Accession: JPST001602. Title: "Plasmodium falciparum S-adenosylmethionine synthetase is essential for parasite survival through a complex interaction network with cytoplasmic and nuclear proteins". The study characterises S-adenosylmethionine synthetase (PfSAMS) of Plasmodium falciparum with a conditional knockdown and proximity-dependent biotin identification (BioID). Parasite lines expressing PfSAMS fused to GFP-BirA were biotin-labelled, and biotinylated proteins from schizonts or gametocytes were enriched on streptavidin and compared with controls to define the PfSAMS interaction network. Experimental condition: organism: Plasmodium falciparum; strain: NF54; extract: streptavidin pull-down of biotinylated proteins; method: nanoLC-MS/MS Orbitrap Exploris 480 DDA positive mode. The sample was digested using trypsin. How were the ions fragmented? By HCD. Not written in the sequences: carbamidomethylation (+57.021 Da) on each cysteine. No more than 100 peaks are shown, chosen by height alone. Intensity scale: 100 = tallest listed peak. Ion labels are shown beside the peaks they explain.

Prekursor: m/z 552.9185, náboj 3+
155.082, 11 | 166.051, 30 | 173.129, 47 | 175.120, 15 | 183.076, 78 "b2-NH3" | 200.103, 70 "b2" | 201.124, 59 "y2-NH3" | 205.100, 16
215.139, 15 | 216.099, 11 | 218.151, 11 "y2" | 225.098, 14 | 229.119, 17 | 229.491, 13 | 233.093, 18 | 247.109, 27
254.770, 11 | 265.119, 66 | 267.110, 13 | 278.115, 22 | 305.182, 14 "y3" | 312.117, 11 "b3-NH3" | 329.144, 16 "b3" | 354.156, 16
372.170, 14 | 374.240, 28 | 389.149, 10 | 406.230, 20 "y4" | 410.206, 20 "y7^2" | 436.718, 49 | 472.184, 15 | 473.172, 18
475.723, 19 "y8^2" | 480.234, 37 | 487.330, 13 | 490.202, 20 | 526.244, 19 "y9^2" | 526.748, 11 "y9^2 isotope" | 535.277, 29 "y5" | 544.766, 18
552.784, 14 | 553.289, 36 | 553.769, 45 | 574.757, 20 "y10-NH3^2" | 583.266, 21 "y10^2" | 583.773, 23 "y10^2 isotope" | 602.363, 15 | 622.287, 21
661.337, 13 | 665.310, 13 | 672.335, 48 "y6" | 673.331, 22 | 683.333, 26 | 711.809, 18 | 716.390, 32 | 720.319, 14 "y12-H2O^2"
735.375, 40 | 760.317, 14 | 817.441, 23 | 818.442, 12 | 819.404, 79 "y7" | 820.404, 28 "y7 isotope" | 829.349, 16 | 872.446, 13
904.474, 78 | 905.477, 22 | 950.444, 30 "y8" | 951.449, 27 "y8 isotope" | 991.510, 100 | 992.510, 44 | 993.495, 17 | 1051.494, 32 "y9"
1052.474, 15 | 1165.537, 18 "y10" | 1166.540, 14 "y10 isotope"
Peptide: AQEYNTMFHETSAK (firm)
Modifications: none
Intensity explained: 37%
Measured neutral mass: 1655.734 Da
Order not fixed by the main ion series: A1-Q2, A13-K14
Another precursor seems to contribute: ISSTNDINLK (2+), giving 374.240 y3, 817.441 y7, 904.474 y8, 991.510 y9